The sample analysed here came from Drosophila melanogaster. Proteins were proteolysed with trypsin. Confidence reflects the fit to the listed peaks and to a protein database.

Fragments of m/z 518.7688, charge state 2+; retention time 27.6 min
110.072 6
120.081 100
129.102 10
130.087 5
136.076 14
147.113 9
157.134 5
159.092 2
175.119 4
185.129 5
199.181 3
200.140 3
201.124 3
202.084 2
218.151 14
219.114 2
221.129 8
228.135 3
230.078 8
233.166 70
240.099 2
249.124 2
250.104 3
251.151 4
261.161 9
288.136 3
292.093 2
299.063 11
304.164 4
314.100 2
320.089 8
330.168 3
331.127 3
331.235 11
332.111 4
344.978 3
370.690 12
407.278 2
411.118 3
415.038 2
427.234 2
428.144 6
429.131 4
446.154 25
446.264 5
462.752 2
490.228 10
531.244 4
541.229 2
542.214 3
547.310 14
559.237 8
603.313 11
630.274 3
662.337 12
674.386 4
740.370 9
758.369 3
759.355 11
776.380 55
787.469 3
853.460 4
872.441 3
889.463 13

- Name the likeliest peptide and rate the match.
  FLNDTDIAK
Confidence: firm, 99%

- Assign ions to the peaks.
  120.081: imm F; 129.102: y(1)-H2O; 130.087: y(1)-NH3; 147.113: y(1); 157.134: int(IA-CO); 185.129: int(IA); 200.140: y(2)-H2O; 201.124: y(2)-NH3; 202.084: int(ND-CO); 218.151: y(2); 228.135: int(LN); 230.078: int(ND); 233.166: a(2); 261.161: b(2); 314.100: int(DTD-H2O); 330.168: int(TDI); 331.127: int(NDT); 331.235: y(3); 332.111: int(DTD); 446.154: int(NDTD); 446.264: y(4); 490.228: b(4); 547.310: y(5); 662.337: y(6); 758.369: y(7)-H2O; 759.355: y(7)-NH3; 776.380: y(7); 872.441: y(8)-NH3; 889.463: y(8)

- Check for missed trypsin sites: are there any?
  Count: 0.

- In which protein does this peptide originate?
  Flotillin-1 (Flo1, O61491), residues 206 to 214.

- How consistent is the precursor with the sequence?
  Expected m/z 518.7691; deviation -0.6 ppm.